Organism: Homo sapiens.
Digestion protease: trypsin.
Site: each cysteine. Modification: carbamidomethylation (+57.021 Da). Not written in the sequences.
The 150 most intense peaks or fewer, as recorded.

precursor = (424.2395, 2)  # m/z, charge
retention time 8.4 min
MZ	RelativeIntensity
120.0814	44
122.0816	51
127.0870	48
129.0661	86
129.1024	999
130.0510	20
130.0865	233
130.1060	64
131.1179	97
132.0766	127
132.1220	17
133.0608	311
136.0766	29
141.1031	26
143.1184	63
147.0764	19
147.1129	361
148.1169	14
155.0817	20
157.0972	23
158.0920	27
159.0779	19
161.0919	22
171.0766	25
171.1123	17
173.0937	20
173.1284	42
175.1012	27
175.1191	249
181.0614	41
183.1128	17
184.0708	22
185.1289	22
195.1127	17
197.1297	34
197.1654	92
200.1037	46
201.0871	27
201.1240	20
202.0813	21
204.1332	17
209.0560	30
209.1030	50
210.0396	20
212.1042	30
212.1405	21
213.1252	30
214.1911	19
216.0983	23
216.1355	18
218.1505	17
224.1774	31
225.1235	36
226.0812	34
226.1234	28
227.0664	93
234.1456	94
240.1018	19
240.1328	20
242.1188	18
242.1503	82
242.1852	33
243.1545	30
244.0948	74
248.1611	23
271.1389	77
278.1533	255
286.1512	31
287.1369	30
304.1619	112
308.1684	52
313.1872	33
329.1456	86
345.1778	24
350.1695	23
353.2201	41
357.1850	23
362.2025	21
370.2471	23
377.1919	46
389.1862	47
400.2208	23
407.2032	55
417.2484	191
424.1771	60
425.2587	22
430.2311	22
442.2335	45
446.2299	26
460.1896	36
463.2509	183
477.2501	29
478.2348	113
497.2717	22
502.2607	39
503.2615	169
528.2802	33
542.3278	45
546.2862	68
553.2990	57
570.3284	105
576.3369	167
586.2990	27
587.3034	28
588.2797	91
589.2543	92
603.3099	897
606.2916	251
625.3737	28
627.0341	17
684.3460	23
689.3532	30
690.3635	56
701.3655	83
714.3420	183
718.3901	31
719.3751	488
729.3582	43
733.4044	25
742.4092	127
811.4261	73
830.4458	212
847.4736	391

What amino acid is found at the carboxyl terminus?
That is lysine (K).

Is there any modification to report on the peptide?
Yes. What should be reported: deamidation on Q5.

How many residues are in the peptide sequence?
7 residues long.

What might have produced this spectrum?
KLQAQ[Deamidated]MK, 0.95

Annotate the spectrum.
  147.1129 y1
  278.1533 y2
  407.2032 y3
  478.2348 y4
  606.2916 y5
  719.3751 y6
  242.1852 b2
  370.2471 b3
  570.3284 b5
  701.3655 b6
  129.1024 y1-H2O
  130.0865 y1-NH3
  389.1862 y3-H2O
  224.1774 b2-H2O
  353.2201 b3-NH3
  212.1405 b4-H2O(2+)
  553.2990 b5-NH3
  684.3460 b6-NH3
  214.1911 a2
  542.3278 a5
  847.4736 p
  313.1872 int(LQA)
  329.1456 int(QAQ[Deamidated])
  442.2335 int(LQAQ[Deamidated])
  460.1896 int(QAQ[Deamidated]M)
  130.1060 y1-H2O M+1
  148.1169 y1 M+1

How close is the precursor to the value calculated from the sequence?
+1.3 ppm, based on a calculated m/z of 424.2389.

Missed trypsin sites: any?
missed=1; after K1.